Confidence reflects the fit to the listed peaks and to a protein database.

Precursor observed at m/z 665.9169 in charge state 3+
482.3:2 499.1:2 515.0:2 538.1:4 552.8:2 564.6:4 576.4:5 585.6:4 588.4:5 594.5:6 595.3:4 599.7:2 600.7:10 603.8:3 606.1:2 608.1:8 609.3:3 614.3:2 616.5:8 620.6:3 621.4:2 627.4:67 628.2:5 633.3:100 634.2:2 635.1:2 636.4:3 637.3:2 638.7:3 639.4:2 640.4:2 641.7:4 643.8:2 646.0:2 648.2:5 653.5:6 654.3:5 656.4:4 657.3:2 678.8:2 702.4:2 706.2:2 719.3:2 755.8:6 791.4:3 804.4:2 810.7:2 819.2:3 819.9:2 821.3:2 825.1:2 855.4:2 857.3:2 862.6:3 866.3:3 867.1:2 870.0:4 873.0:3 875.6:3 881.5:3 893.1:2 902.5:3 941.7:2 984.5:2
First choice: IGSMSDESDS[Phospho]SLS[Phospho]EVHR (confidence 0.15); or IGSMSDESDS[Phospho]S[Phospho]LSEVHR (confidence 0.15); or IGSMSDESDSS[Phospho]LS[Phospho]EVHR (confidence 0.10); or IGSMS[Phospho]DES[Phospho]DSSLSEVHR (confidence 0.10)
Peak assignments, assuming the first:
b16-H3PO4++	862.6
precursor-H3PO4+++	633.3

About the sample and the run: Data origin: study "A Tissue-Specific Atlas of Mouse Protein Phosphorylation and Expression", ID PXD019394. The sample under study is from Mus musculus. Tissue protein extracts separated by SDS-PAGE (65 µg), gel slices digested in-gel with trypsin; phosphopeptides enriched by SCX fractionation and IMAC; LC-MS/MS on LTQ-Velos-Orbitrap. Recorded for this sample: run type: fraction series; material: testis; extract: phosphopeptides, SCX-IMAC enrichment; fraction: 5. Protease used: trypsin. Spectra were acquired by CID fragmentation. Expect fragment mass errors of up to 0.5 m/z.